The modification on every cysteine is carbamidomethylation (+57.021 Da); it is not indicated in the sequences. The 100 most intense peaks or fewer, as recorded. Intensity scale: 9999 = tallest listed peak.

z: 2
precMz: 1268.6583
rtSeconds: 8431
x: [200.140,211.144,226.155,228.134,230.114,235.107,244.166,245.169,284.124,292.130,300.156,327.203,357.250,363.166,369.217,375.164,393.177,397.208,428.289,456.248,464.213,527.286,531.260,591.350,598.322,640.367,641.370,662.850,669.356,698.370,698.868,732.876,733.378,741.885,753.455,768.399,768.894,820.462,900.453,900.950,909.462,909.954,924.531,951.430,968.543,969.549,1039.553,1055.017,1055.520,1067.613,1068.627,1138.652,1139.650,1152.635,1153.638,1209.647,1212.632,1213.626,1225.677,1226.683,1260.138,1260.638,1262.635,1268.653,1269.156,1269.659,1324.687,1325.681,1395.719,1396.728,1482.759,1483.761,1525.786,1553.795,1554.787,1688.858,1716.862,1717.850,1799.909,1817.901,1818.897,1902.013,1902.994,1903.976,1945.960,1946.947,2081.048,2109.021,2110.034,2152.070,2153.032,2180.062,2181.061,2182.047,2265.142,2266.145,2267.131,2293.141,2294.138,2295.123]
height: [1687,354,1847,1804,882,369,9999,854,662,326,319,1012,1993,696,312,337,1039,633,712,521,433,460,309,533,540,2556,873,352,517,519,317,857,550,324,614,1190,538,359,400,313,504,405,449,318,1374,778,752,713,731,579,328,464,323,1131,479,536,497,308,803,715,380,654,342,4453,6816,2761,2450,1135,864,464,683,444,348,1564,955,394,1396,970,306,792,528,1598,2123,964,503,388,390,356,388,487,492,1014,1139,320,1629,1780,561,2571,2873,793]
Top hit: NIVEAAAVRDIGDASAYTQYALPK [confident]
Chemical formula: C112H178N30O37
Precursor error: +2.0 ppm
Share of listed intensity explained: 81%
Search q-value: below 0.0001
Protein match: Small ribosomal subunit protein eS26 (rps-26, O45499)
Species: Caenorhabditis elegans
Neutral mass: 2535.302 Da
Order not shown by the fragments: N1-I2, V8-R9, P23-K24
Labelled peaks:
244.166 → y2
357.250 → y3
428.289 → y4
591.350 → y5
820.462 → y7
1212.632 → y11
2081.048 → y20
228.134 → b2
327.203 → b3
456.248 → b4
527.286 → b5
598.322 → b6
669.356 → b7
924.531 → b9
1039.553 → b10
1152.635 → b11
1209.647 → b12
1324.687 → b13
662.850 → b13^2
1395.719 → b14
698.370 → b14^2
1482.759 → b15
741.885 → b15^2
1553.795 → b16
1716.862 → b17
1817.901 → b18
909.462 → b18^2
1945.960 → b19
2109.021 → b20
1055.017 → b20^2
2180.062 → b21
2293.141 → b22
226.155 → y2-H2O
732.876 → b15-H2O^2
768.399 → b16-H2O^2
1799.909 → b18-H2O
900.453 → b18-H2O^2
200.140 → a2
1688.858 → a17
2152.070 → a21
2265.142 → a22
1260.138 → precursor-NH3^2
1268.653 → precursor^2
211.144 → internal-LP
230.114 → internal-TQ
235.107 → internal-AY
292.130 → internal-QY
300.156 → internal-VEA
363.166 → internal-QYA
375.164 → internal-YTQ-H2O
393.177 → internal-YTQ
464.213 → internal-AYTQ
245.169 → y2 M+1
698.868 → b14^2 M+1
733.378 → b15-H2O^2 M+1
768.894 → b16-H2O^2 M+1
900.950 → b18-H2O^2 M+1
1055.520 → b20^2 M+1
1153.638 → b11 M+1
1213.626 → y11 M+1
1260.638 → precursor-NH3^2 M+1
1269.156 → precursor^2 M+1
1269.659 → precursor^2 M+2
1325.681 → b13 M+1
1396.728 → b14 M+1
1483.761 → b15 M+1
1554.787 → b16 M+1
1818.897 → b18 M+1
1946.947 → b19 M+1
2110.034 → b20 M+1
2181.061 → b21 M+1
2182.047 → b21 M+2
2266.145 → a22 M+1
2267.131 → a22 M+2
2294.138 → b22 M+1
2295.123 → b22 M+2

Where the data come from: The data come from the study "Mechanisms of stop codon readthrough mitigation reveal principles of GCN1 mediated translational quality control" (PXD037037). Species in the dataset: Caenorhabditis elegans and Homo sapiens. Protease: trypsin. Spectra from Q Exactive HF, fragmentation method HCD.